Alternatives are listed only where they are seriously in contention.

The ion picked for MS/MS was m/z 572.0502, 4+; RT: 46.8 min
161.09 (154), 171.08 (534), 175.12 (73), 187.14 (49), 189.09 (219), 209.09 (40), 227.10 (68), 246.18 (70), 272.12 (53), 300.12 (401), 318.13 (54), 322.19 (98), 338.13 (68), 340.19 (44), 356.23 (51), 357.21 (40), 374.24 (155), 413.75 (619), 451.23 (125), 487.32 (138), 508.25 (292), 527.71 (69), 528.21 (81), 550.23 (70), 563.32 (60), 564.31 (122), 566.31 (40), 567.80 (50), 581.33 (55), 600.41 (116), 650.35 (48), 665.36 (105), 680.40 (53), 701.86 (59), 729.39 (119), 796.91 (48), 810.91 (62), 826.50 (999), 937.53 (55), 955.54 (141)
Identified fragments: y1+ +R (175.12), y2+ +F (322.19), y3+ +E (451.23), y4+ +L (564.31), y5+ +T (665.36), b10++ (566.31), b12++ +PA (650.35), b14++ +TG (729.39), b15++ +Y (810.91)
Sequence: HDGRLVARPEPATGYTLEFR (prob. 90%)
Elemental formula: C101H157N31O30 | Mass error: +0.2 ppm | Bonds covered: 8 of 19 | Precursor neutral mass: 2284.172 Da | Order not fixed by the main ion series: H1-E10, P11-A12, T13-G14

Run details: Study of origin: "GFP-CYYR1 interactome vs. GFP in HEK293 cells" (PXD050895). In terms of species, the sample is from Homo sapiens. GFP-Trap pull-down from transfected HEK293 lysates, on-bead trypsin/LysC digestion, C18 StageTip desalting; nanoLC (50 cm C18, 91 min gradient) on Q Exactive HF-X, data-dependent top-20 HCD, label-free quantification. Conditions of this sample: strain: HEK293; material: cell lysate; extract: GFP-Trap affinity pull-down. Protease used: trypsin. Acquisition: HCD on Q Exactive HF-X.